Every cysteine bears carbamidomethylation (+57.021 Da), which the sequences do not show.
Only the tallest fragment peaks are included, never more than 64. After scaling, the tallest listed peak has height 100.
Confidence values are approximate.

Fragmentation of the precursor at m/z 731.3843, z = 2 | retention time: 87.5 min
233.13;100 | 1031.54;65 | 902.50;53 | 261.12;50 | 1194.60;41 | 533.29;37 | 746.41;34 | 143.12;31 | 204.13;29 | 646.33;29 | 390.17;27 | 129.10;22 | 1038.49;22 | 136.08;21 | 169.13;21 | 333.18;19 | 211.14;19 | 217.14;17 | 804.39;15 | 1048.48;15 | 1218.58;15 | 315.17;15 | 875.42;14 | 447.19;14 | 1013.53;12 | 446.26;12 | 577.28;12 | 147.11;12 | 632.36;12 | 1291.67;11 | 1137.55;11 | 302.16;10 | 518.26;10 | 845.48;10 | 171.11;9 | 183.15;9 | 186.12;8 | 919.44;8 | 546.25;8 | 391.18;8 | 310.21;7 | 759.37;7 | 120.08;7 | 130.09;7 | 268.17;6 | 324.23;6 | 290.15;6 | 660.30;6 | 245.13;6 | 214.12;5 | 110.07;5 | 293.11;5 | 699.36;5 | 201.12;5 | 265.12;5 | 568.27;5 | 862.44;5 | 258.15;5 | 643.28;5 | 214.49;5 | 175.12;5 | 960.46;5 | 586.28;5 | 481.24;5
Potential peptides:
  GLPYEGVNVSIEGK: almost certain, 99%
Modifications: none; Formula: C65H104N16O22; Calculated mass: 1460.7511 Da; Precursor mass error: +2.0 ppm; Intensity explained: 74%; Cleavages seen: 12 of 13; Neutral mass: 1460.754 Da; Residues whose order the peaks leave open: G1-L2
Interpreted peaks: 129.10 = y1-H2O | 130.09 = y1-NH3 | 136.08 = Y immonium | 143.12 = a2 | 147.11 = y1 | 171.11 = b2 | 183.15 = int LP-CO | 186.12 = y2-H2O | 201.12 = int SI | 204.13 = y2 | 211.14 = int LP | 214.12 = int VN | 233.13 = int PY-CO | 261.12 = int PY | 265.12 = int YE-CO | 268.17 = b3 | 293.11 = int YE | 315.17 = y3-H2O | 333.18 = y3 | 390.17 = int PYE | 446.26 = y4 | 447.19 = int PYEG | 533.29 = y5 | 546.25 = int PYEGV | 632.36 = y6 | 646.33 = y12^2 | 660.30 = int PYEGVN | 746.41 = y7 | 845.48 = y8 | 902.50 = y9 | 1013.53 = y10-H2O | 1031.54 = y10 | 1194.60 = y11 | 1291.67 = y12
Another precursor seems to contribute: LMGIEDNISVDEK/2 at m/z 731.86, with 245.13 = b2 | 302.16 = b3 | 577.28 = y5 | 919.44 = y8 | 1048.48 = y9 | 1218.58 = y11

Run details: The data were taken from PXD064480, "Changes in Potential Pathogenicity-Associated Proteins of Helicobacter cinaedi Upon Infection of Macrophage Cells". Sampled organism(s): Helicobacter cinaedi CCUG 18818 = ATCC BAA-847. Bacterial cells lysed in SDS/urea, reduced with DTT, alkylated with iodoacetamide, trypsin digested, StageTip desalted; nanoLC on 50 cm C18 column, Q Exactive HF-X DDA top-15 HCD; Mascot and X! Tandem search. The sample: strain: ATCC BAA-847. The digest was prepared with trypsin.